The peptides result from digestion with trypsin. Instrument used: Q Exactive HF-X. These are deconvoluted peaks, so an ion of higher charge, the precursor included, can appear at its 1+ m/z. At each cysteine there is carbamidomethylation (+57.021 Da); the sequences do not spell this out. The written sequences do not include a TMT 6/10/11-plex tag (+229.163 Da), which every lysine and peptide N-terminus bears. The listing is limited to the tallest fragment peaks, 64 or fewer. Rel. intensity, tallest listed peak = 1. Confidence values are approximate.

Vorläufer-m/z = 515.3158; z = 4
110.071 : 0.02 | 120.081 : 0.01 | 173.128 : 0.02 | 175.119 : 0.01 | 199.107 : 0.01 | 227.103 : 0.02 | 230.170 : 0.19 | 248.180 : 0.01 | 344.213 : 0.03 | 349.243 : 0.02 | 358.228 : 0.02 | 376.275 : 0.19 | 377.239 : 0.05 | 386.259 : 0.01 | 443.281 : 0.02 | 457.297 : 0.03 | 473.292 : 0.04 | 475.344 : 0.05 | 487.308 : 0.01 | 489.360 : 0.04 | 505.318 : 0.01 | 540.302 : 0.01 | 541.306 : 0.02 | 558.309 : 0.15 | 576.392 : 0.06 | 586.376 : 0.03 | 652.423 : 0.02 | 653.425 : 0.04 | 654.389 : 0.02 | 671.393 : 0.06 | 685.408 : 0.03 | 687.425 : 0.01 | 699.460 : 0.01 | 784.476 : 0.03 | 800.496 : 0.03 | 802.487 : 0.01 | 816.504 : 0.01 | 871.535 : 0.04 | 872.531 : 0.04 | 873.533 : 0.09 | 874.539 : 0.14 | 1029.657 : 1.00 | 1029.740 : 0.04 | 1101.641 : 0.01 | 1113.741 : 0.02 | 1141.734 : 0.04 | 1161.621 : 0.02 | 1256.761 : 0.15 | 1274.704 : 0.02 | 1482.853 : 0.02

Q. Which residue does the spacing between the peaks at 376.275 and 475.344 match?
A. The match is valine (V): gap 99.069, residue mass 99.068.

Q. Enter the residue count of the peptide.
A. 12 residues.

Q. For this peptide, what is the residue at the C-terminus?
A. K, that is, lysine.

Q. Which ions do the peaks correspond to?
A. 376.275 y1+ +K, 475.344 y2+ +V, 576.392 y3+ +T, 802.487 y5+ +PE, 344.213 b1+ +N, 443.281 b2+ +V, 558.309 b3+ +D, 671.393 b4+ +I, 784.476 b5+ +L, 1141.734 b6+ +K, 1256.761 b7+ +D, 1482.853 b9+ +PE, 687.425 y4-H2O+, 540.302 b3-H2O+, 1113.741 a6+, 586.376 internal LKD, 699.460 internal DILK, 230.170 cleaved tag

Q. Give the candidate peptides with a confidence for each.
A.
* NVDILKDPETVK | 0.99

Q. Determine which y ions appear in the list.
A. y1, y2, y3 and y5.

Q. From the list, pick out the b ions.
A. b1, b2, b3, b4, b5, b6, b7 and b9.

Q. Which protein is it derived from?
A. Exportin-1 (XPO1, O14980), residues 675 to 686.